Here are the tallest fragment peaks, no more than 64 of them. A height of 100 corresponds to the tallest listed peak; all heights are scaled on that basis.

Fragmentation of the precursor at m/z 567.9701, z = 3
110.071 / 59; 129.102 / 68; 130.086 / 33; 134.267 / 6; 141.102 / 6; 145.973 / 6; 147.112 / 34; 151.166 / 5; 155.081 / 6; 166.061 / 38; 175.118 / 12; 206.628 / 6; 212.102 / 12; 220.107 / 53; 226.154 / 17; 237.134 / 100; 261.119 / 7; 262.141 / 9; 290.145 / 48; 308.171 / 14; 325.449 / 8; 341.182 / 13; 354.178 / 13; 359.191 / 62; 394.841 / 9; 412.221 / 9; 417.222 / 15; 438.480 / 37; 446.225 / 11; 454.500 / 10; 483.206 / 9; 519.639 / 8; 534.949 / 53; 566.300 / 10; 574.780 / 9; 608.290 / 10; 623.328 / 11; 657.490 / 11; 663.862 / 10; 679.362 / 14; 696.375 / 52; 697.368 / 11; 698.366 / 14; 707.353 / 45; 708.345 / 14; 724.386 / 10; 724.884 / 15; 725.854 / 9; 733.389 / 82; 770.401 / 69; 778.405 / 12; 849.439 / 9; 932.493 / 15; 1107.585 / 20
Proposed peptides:
#1 VHANREPKPNLSPDK (0.99)
PTMs: none
Calculated monoisotopic mass: 1700.8958 Da
Share of listed intensity explained: 62%
Bonds covered: 9 of 14
Protein match: Uncharacterized protein C12orf50 (C12orf50, Q8NA57)
Location: 363-377
Observed mass: 1700.888 Da
Stretches of unproven order: N4-E6, P7-K8, P9-L11
Peak identities: 237.134: b2 | 733.389: y13++ | 770.401: y7 | 129.102: y1-H2O | 359.191: y3 | 110.071: imm H | 534.949: y14+++ | 707.353: b6 | 147.112: y1 | 130.086: y1-NH3 | 226.154: internal-PK | 724.884: y13-NH3++ | 932.493: b8 | 679.362: a6 | 308.171: b3 | 354.178: b6++ | 341.182: y3-H2O | 212.102: internal-PN | 778.405: b14++ | 446.225: y4 | 724.386: y13-H2O++ | 412.221: internal-PNLS | 262.141: y2

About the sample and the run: Sample source (organism): Homo sapiens. The protein sample was treated with trypsin for digestion. Fragmented by HCD.